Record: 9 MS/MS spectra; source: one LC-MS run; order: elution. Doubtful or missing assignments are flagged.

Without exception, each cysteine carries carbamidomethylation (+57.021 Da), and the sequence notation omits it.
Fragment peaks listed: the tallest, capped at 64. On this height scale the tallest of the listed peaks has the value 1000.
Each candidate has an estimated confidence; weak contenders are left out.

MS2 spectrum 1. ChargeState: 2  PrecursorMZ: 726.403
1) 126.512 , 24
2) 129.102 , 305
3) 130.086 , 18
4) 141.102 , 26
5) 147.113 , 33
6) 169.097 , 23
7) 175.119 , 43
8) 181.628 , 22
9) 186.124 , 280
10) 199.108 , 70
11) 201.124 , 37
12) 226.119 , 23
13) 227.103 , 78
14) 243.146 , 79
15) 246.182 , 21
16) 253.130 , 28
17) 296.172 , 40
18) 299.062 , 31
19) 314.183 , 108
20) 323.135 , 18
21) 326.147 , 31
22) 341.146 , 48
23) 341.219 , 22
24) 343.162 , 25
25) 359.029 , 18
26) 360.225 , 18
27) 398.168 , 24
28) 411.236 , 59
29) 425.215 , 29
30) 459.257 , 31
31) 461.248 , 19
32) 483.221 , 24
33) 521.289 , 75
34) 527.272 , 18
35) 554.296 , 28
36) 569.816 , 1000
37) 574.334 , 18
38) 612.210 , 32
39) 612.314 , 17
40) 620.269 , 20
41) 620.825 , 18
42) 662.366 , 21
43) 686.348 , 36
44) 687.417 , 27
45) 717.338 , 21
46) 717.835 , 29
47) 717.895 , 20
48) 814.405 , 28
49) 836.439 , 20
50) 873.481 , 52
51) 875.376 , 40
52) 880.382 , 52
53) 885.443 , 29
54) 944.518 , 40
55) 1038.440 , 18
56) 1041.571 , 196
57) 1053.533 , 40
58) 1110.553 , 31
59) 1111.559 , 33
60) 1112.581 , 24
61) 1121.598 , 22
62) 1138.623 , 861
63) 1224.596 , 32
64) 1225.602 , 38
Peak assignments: y1 +R = 175.119 | y4 +SQA = 461.248 | y5 +L = 574.334 | y6 +L = 687.417 | y8 +GE = 873.481 | y9 +A = 944.518 | y10 +P = 1041.571 | y10 2+ = 521.289 | y11 +P = 1138.623 | y11 2+ = 569.816 | b4 = 314.183 | b5 +P = 411.236 | y11-NH3 = 1121.598 | b4-H2O = 296.172 | parent-NH3 2+ = 717.895 | int. PA-CO = 141.102 | int. PA = 169.097 | int. GK = 186.124 | int. LS = 201.124 | int. PAG = 226.119 | int. GGK = 243.146
Candidate: AGGKPPAGELLSQAR (confidence 99%)
Calculated mass: 1450.7892 Da; Source protein: Leucine-rich PPR motif-containing protein, mitochondrial (Lrpprc, G3GV47); Observed mass: 1450.791 Da

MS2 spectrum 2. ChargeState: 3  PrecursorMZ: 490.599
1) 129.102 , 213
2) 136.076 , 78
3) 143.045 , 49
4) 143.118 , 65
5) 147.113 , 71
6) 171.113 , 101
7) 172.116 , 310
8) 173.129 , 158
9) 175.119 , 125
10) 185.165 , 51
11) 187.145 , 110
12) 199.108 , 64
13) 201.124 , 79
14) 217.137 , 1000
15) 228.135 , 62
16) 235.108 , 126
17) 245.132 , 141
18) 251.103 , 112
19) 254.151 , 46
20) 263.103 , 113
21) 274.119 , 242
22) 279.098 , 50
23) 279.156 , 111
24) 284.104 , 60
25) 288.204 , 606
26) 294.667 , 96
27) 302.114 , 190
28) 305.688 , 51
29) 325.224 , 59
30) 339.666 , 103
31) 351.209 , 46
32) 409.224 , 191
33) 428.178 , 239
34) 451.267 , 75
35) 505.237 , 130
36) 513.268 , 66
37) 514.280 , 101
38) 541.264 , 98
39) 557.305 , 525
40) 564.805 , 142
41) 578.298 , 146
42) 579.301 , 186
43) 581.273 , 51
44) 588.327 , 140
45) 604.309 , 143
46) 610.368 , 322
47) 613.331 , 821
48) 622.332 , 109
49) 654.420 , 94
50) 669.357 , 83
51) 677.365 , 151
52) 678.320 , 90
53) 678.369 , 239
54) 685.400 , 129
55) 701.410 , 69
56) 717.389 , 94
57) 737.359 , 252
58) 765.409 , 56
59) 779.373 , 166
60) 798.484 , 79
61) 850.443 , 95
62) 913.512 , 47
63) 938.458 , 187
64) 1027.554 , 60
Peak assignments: y1 +R = 175.119 | y2 +L = 288.204 | y5 +PGD = 557.305 | y5 2+ = 279.156 | y6 +K = 685.400 | y7 +L = 798.484 | y8 +D = 913.512 | y9 +N = 1027.554 | y9 2+ = 514.280 | y10 2+ +T = 564.805 | y11 2+ +P = 613.331 | y11 3+ = 409.224 | b2 +MI = 245.132 | a2 = 217.137 | int. PTND = 428.178 | int. PTNDL = 541.264 | int. PTNDLK = 669.357
Candidate: MIPTNDLKPGDLR (confidence 99%)
Calculated mass: 1468.7708 Da; Source protein: Cytochrome c oxidase subunit 2 (COX2, Q8WBA9); Observed mass: 1468.775 Da

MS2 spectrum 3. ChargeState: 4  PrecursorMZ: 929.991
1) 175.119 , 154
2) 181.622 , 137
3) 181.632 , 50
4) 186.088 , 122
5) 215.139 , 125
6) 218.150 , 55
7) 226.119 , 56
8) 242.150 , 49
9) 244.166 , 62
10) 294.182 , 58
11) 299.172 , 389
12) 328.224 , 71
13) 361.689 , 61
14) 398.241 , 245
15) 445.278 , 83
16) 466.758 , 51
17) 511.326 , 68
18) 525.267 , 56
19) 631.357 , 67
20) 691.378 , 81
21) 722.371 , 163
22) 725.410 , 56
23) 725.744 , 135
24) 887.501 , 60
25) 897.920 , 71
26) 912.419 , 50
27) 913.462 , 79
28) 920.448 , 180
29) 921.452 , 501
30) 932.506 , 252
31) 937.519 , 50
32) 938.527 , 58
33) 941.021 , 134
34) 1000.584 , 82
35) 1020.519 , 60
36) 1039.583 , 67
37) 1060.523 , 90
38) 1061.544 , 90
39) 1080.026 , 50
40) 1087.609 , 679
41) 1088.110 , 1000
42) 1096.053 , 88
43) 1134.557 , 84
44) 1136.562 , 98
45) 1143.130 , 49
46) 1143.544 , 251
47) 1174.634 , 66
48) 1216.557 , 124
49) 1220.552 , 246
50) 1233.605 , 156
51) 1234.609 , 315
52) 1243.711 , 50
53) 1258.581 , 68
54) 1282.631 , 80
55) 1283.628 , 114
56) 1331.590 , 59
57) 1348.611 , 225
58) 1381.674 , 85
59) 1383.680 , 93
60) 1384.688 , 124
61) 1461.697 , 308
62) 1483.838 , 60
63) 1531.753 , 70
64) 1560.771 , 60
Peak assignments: y1 +R = 175.119 | y6 = 722.371 | y6 2+ = 361.689 | y8 +PI = 932.506 | y8 2+ = 466.758 | y9 +E = 1061.544 | y10 +L = 1174.634 | y13 +PVL = 1483.838 | y17 2+ = 941.021 | y20 2+ +PPV = 1087.609 | y20 3+ = 725.410 | b10 = 913.462 | y21-H2O 2+ = 1143.130 | b6-H2O = 525.267 | int. PPV = 294.182 | y20 3+ 13C = 725.744 | y20 2+ 13C = 1088.110
Candidate: SSPLSASPVSATSELQ[Deamidated]PPVPTAQPVLLEPIPQANHR (confidence 50%); alternatively SSPLSASPVSATSELQPPVPTAQPVLLEPIPQANHR as its M+1 isotope (confidence 35%)
The 1 Da shift has two readings: isotope or deamidation.
Observed mass: 3715.935 Da

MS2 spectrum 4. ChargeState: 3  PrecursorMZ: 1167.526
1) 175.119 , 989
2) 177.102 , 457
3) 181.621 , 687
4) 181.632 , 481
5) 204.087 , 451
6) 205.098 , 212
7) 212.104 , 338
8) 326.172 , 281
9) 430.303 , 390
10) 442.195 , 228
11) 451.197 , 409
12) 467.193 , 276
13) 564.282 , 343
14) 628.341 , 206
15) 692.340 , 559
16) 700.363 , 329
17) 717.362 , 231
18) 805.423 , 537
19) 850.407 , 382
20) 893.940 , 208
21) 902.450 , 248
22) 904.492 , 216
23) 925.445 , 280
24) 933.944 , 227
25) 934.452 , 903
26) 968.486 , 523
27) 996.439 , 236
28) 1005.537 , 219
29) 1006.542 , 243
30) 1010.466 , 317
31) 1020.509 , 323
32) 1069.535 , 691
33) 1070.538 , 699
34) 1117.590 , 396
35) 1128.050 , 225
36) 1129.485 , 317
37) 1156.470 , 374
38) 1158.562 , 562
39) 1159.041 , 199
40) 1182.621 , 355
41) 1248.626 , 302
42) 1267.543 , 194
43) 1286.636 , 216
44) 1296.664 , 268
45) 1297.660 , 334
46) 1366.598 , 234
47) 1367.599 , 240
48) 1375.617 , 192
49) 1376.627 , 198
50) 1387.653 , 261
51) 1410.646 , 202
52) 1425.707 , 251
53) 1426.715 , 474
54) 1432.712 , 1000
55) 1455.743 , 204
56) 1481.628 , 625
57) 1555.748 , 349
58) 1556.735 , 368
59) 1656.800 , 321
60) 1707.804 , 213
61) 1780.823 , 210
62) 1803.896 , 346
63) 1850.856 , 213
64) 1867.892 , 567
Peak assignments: y4 = 430.303 | y10 = 1117.590 | y11 +M = 1248.626 | y13 +PS = 1432.712 | y17 = 1850.856 | b8 = 996.439 | b9 +C = 1156.470 | b11 +PI = 1366.598 | b12 +D = 1481.628 | b11 13C = 1367.599
Candidate: SQHPLSWCCPIDPAGSCNPSMGSEDWIALVK as its M+1 isotope (confidence 85%)
Calculated mass: 3498.5465 Da; Source protein: PHD finger protein 20-like protein 1 (LOC103158866, A0A9J7K1Z5); Observed mass: 3499.556 Da (M+1 peak)

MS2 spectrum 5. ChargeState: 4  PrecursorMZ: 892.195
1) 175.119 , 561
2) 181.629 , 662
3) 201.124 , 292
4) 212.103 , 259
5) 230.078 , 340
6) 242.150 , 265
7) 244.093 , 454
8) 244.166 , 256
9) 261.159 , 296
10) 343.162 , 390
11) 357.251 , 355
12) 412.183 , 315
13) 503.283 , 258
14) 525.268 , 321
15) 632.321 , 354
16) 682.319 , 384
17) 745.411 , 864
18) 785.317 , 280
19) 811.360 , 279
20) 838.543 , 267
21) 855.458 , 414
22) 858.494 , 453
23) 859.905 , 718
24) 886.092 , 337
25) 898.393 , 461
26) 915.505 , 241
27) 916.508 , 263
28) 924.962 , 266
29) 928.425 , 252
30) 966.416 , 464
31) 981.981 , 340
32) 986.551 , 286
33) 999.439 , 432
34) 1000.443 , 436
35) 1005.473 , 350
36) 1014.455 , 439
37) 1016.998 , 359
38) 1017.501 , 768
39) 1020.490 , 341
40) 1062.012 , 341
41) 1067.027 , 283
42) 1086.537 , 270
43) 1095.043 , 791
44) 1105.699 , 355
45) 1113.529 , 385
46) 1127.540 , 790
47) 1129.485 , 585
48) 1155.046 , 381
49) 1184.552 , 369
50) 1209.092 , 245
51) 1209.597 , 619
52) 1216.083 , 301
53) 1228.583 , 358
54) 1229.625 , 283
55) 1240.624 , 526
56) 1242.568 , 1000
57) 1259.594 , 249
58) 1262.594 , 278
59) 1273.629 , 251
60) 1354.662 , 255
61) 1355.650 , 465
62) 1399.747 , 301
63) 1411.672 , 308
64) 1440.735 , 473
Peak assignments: y4 = 503.283 | y5 +E = 632.321 | y6 +L = 745.411 | y7 +L = 858.494 | y8 +Q = 986.551 | y10 +DQ = 1229.625 | y12 +GL = 1399.747 | y15 2+ +PNV = 855.458 | b8 = 966.416 | b9 +Y = 1129.485 | b10 +L = 1242.568 | b11 +L = 1355.650 | b15 2+ = 928.425
Candidate: SYIDRDSEYLLQENEPNVGLDQQLLEDLQK as its M+1 isotope (confidence 90%)
Calculated mass: 3563.7268 Da; Observed mass: 3564.751 Da (M+1 peak)

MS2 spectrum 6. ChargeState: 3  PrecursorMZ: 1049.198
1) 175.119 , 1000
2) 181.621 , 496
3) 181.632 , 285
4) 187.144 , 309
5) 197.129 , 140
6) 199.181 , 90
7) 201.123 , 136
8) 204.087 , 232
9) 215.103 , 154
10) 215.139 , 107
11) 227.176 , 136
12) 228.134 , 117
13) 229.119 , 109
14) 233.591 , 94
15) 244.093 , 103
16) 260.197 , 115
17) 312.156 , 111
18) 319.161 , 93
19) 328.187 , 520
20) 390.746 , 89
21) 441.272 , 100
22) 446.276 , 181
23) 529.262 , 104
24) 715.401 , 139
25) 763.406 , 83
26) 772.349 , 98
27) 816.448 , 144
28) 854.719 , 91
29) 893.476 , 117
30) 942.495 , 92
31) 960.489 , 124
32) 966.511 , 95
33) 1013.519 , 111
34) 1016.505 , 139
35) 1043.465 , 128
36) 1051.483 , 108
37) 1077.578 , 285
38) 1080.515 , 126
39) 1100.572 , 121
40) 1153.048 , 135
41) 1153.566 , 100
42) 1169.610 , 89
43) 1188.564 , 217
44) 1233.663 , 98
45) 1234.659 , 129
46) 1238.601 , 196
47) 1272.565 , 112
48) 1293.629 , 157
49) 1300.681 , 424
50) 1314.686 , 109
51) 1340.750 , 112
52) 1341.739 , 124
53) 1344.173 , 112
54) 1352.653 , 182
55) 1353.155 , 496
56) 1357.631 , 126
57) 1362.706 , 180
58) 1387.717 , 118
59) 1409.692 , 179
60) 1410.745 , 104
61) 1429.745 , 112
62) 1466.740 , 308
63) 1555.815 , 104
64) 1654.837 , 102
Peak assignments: y2 +LK = 260.197 | y3 +W = 446.276 | y8 = 1077.578 | y10 +GV = 1233.663 | y11 +E = 1362.706 | y18 2+ = 1153.048 | y19 2+ +A = 1188.564 | y22 2+ +TQV = 1352.653 | b2 +VD = 215.103 | b3 +L = 328.187 | b4 +L = 441.272 | y17-NH3 2+ = 1080.515 | y10 13C = 1234.659 | y22 2+ 13C = 1353.155
Candidate: VDLLTQVAQEHEQYQEGVNEFQLWLK as its M+1 isotope (confidence 98%)
Calculated mass: 3143.5564 Da; Source protein: Nesprin-3 (Syne3, G3HZ73); Observed mass: 3144.572 Da (M+1 peak)

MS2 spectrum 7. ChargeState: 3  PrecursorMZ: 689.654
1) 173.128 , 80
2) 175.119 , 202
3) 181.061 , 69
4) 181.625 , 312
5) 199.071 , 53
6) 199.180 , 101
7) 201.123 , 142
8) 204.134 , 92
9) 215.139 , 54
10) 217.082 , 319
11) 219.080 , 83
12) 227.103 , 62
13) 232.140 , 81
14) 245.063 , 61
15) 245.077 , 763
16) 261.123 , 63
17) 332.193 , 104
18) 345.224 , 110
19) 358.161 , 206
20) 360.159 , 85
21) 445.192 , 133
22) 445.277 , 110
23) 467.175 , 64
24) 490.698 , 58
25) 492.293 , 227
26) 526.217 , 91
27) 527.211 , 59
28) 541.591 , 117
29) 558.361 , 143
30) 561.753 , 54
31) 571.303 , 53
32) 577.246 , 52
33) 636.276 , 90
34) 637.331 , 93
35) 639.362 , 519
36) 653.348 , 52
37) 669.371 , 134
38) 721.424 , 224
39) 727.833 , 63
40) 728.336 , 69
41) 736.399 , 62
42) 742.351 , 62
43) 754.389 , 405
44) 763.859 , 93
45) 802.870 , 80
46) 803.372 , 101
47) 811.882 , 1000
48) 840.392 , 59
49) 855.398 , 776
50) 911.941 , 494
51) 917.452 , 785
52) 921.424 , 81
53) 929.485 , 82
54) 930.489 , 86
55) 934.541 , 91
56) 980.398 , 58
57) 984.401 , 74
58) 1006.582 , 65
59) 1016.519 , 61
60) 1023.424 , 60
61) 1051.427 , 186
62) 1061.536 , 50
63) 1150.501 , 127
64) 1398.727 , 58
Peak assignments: nothing assigned
Candidate: not identified
Observed mass: 2065.940 Da

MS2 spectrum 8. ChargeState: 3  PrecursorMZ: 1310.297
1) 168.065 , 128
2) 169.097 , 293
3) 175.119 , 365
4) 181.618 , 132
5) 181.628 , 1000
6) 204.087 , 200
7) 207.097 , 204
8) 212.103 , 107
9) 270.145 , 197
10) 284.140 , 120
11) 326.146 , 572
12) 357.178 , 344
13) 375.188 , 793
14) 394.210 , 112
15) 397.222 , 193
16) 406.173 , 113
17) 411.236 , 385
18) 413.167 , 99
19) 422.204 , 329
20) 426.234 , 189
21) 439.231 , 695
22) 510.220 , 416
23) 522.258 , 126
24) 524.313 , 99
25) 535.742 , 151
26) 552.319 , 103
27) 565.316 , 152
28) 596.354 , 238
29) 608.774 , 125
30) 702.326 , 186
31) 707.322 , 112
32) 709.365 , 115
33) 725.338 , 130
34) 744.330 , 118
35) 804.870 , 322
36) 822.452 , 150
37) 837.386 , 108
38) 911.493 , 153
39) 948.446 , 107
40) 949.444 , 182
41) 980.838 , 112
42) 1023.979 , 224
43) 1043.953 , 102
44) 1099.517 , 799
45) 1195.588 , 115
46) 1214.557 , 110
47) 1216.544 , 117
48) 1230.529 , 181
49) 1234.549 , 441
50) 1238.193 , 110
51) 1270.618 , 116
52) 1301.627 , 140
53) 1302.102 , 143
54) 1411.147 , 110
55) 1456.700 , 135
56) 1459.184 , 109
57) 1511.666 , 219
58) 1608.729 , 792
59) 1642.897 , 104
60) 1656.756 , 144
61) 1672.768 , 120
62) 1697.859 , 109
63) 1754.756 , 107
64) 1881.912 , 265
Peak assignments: y2 +TS = 207.097 | y4 +PA = 375.188 | y5 +F = 522.258 | y11 = 1099.517 | y12 +D = 1214.557 | y15 +PEA = 1511.666 | y16 +P = 1608.729 | y16 2+ = 804.870 | y21 2+ = 1023.979 | b5 = 426.234 | b7 +PW = 709.365 | b8 +L = 822.452 | b19 = 1881.912 | y4-H2O = 357.178 | int. PGG = 212.103 | int. PAT = 270.145 | int. PGGN = 326.146 | int. PWL = 397.222 | int. PEAD = 413.167 | int. PGGNL = 439.231 | int. PPEAD = 510.220 | int. PAPWL = 565.316
Candidate: SGLPAPWLSLSGDDSGDLLPGGNLPPEADPHGANTFPATS as its M+1 isotope (confidence 90%)
Calculated mass: 3926.8599 Da; Source protein: IgG receptor FcRn large subunit p51 (Fcgrt, A0A9J7GYF4); Observed mass: 3927.869 Da (M+1 peak)

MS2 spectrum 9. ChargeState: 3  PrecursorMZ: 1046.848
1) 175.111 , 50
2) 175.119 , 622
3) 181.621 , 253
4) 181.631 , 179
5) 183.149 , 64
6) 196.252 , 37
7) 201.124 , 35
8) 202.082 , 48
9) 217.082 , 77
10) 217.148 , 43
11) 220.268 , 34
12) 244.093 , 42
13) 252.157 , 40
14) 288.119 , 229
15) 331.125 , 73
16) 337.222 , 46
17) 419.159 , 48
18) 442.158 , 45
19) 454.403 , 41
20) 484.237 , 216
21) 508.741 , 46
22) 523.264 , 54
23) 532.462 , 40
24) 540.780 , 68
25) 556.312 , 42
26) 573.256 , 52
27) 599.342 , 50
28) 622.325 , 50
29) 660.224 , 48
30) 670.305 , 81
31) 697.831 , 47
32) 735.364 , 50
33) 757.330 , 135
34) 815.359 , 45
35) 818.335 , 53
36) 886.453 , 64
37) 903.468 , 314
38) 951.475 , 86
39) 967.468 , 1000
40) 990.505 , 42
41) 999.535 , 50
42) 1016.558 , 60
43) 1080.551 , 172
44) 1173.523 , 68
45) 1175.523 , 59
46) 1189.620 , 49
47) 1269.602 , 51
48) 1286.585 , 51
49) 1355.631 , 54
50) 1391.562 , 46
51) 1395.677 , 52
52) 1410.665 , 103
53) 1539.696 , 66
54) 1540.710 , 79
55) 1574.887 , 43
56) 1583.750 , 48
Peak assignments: y1 +R = 175.119 | y4 +NSF = 523.264 | y6 +SM[Oxidation] = 757.330 | y8 +PL = 967.468 | y8 2+ = 484.237 | y9 +L = 1080.551 | y9 2+ = 540.780 | y12 +SNE = 1410.665 | b2 +SE = 217.082 | b3 +A = 288.119 | b4 +M = 419.159 | b8 = 818.335 | b11 +QNI = 1173.523 | y8-CH4SO = 903.468 | y9-CH4SO = 1016.558 | b13-H2O = 1355.631 | int. LS = 201.124 | int. SN = 202.082 | int. NE = 244.093 | int. ESN = 331.125
Candidate: SEAMN[Deamidated]GNLQNILSLLESNELPLSM[Oxidation]NSFR (confidence 75%); alternatively SEAMNGN[Deamidated]LQNILSLLESNELPLSM[Oxidation]NSFR (confidence 15%)
Same sequence; the site is what is uncertain.
Source protein: Leucine-rich PPR motif-containing protein, mitochondrial (Lrpprc, G3GV47); Observed mass: 3137.522 Da

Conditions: The specimen is from Cricetulus griseus. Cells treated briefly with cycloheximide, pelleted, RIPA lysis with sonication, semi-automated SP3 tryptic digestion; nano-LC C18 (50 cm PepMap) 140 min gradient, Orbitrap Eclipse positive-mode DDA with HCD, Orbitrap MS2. Sample conditions: strain: CHO-K1GS (non-antibody producing); material: cell pellet; medium: CD FortiCHO with 4 mM L-glutamine; treatment: cycloheximide before harvest; dose: 100 µg/ml for 5 min; time: 96 h (exponential phase). Digested with trypsin. Instrument: Orbitrap Eclipse (fragmentation by HCD).